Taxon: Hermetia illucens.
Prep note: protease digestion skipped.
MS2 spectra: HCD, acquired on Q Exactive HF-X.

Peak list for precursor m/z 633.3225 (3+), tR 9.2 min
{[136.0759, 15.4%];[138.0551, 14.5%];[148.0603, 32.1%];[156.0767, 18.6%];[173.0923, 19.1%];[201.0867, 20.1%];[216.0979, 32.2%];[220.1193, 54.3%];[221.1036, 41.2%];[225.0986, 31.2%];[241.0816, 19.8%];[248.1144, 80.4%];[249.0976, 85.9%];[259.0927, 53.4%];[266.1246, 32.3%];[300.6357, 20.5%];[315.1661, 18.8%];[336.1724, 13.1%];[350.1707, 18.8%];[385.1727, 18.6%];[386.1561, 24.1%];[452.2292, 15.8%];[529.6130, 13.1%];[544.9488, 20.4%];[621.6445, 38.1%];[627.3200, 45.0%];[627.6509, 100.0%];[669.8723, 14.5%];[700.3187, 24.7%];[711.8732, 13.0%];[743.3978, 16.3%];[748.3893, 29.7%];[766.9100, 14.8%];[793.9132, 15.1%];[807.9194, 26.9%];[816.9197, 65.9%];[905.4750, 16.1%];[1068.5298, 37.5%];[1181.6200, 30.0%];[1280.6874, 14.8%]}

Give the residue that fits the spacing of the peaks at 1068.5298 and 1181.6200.
Between the peaks lies a gap of 113.0902, matching leucine or isoleucine (L/I), for which the residue mass is 113.0841.

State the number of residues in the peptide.
The peptide has 16 residues.

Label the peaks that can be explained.
148.06 → y1 +E
905.48 → y8
1068.53 → y9 +Y
1181.62 → y10 +I
1280.69 → y11 +V
748.39 → y13^2 +SQ
816.92 → y14^2 +H
544.95 → y14^3
266.12 → b2 +QH
711.87 → b12^2
259.09 → y2-H2O
807.92 → y14-H2O^2
248.11 → b2-H2O
249.10 → b2-NH3
385.17 → b3-H2O
386.16 → b3-NH3
300.64 → b5-H2O^2
700.32 → b6-NH3
350.17 → b6-H2O^2
766.91 → b13-H2O^2
627.32 → prec-H2O^3
627.65 → prec-NH3^3
173.09 → int(AT)
201.09 → int(AE)
216.10 → int(SQ)
225.10 → int(HS)
315.17 → int(SQV)
136.08 → Imm-Y

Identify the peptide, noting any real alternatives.
  QHHSQVIYTRATKAEE - 0.99